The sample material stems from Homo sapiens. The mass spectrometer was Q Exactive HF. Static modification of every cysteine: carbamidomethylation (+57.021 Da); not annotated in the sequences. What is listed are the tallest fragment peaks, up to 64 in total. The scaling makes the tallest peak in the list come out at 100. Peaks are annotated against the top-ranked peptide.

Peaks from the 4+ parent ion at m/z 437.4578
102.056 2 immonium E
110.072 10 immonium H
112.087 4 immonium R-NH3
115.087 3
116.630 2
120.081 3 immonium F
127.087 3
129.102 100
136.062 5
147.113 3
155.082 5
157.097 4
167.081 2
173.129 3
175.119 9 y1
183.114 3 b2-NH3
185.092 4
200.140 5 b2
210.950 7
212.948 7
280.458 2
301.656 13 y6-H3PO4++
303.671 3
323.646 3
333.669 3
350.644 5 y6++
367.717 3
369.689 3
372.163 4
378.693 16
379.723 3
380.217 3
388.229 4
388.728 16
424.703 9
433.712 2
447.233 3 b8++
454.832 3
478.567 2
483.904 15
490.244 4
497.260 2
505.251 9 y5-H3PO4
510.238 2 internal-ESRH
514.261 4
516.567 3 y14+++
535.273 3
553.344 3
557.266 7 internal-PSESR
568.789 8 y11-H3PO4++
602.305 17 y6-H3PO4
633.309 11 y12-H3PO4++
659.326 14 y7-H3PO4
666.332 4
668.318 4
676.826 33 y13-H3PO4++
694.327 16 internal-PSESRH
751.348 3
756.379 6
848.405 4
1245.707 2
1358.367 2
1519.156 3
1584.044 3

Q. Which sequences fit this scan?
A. AKPSESRHPGPGS[Phospho]FGR (confident)

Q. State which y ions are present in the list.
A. y1, y6 and y14.

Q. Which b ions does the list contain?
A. b2 and b8.